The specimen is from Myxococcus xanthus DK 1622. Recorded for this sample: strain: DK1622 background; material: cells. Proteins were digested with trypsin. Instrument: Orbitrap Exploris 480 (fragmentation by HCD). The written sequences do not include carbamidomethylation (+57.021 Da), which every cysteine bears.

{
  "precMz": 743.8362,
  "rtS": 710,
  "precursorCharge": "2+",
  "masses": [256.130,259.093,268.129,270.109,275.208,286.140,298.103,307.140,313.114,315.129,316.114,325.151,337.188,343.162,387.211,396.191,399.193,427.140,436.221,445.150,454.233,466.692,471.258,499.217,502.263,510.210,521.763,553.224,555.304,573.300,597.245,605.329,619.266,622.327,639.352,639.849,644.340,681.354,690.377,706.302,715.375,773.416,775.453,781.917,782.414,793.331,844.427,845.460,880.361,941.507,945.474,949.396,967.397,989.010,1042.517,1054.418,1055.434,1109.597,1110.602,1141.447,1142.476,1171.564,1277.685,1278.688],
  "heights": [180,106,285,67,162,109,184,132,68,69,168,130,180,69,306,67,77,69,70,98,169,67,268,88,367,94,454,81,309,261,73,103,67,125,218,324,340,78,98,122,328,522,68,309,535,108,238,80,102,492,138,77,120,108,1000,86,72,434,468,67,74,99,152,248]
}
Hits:
* EGEEPTEAAAPTER | 99%
PTMs: none | Calculated monoisotopic mass: 1485.6583 Da | Bonds covered: 6 of 13 | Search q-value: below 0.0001
Peak identities: 1042.517: y10; 521.763: y10++; 502.263: y4; 644.340: y6; 715.375: y7; 573.300: y5; 298.103: b3-H2O; 316.114: b3; 967.397: b10-H2O; 1171.564: y11; 343.162: int(EAAA)